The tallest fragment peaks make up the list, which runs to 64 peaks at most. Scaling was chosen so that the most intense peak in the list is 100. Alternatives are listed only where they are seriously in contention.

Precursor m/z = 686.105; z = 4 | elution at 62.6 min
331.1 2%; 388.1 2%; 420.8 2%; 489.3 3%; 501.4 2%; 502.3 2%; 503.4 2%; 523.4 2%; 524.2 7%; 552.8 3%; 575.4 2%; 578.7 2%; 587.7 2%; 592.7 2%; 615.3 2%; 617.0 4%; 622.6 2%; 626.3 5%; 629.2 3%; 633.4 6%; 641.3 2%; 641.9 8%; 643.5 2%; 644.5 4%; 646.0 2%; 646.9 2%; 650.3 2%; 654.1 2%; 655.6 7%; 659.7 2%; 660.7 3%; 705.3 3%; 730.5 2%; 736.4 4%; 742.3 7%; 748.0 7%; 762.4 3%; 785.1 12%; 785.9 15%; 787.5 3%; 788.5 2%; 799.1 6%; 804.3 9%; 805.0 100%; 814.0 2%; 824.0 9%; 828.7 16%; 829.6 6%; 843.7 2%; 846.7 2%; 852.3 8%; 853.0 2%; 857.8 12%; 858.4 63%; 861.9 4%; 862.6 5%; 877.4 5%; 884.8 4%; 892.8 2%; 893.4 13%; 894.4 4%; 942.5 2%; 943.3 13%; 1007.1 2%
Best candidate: (+57.02)-IC(+57.02)GLQTKVESPQGLRDDTALNNVR
Reliability: probable
Mods: carbamidomethylation on the N-terminus and carbamidomethylation on C2
Calculated monoisotopic mass: 2740.3926 Da
Bonds covered: 9 of 23
From protein: Vitelline membrane outer layer protein 1 (VMO1, P41366)
Protein's organism: Gallus gallus
Observed mass: 2740.391 Da
Order not shown by the fragments: G3-Q5, S10-P11, Q12-D17, T18-R24
Annotation: {"787.5": "y7", "736.4": "y13²⁺", "828.7": "y15²⁺", "893.4": "y16²⁺", "942.5": "y17²⁺", "857.8": "y23³⁺", "331.1": "b2", "629.2": "b5", "730.5": "b6", "858.4": "b7", "785.1": "y14²⁺ or b14²⁺", "785.9": "y21³⁺ or b21³⁺"}

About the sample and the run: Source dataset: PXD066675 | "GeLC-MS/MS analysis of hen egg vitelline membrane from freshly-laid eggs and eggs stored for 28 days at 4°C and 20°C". The sample under study is from Gallus gallus. Sample conditions: strain: Lohmann Tradition laying hens; material: egg vitelline membrane; time: 28 days storage; treatment: storage at 20 °C. Protein digestion was performed with trypsin. Acquisition was done on LTQ Orbitrap Velos. Fragments were measured at unit resolution, so match them within 0.5 m/z.